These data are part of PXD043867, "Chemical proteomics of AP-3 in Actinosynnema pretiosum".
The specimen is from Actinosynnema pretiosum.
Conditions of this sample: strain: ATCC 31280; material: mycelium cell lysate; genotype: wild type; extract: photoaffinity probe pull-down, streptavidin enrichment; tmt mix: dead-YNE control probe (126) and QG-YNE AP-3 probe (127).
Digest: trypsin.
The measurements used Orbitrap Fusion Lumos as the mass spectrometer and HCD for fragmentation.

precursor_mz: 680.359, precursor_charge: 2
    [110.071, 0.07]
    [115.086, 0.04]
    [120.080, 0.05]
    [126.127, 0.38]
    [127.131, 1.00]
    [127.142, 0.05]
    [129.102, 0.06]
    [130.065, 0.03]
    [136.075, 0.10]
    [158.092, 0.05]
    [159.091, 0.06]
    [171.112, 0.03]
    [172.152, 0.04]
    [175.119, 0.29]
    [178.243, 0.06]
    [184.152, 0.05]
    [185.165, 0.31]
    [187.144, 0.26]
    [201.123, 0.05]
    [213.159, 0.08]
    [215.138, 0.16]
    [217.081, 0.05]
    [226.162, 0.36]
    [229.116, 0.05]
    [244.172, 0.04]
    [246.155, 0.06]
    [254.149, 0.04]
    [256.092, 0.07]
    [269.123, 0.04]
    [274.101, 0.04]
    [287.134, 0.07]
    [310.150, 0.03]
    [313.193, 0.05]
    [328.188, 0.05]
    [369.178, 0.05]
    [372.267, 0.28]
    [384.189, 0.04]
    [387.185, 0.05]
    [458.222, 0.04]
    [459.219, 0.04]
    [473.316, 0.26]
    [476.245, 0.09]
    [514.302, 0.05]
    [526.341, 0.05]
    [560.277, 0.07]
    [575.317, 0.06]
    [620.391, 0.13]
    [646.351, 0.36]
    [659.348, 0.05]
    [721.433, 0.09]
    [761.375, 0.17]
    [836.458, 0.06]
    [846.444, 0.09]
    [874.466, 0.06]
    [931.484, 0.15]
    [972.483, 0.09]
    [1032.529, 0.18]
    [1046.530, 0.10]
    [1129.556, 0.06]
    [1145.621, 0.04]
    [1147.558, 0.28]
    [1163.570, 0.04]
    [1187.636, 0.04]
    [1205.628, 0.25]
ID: VIDTGLDAVTAER - very strong, 99%
Elemental formula: C57H98N16O22
Calculated monoisotopic mass: 1358.7042 Da
Intensity explained: 33%
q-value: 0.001
Protein's organism: Actinosynnema pretiosum
Fragment annotation: 158.092: y1-NH3; 175.119: y1; 185.165: a2; 213.159: b2; 256.092: internal DTG-H2O; 274.101: internal DTG; 287.134: y2-NH3; 328.188: b3; 387.185: internal IDTG; 459.219: y4-NH3; 476.245: y4; 575.317: y5; 646.351: y6; 761.375: y7; 874.466: y8; 931.484: y9; 1032.529: y10; 1129.556: y11-H2O; 1147.558: y11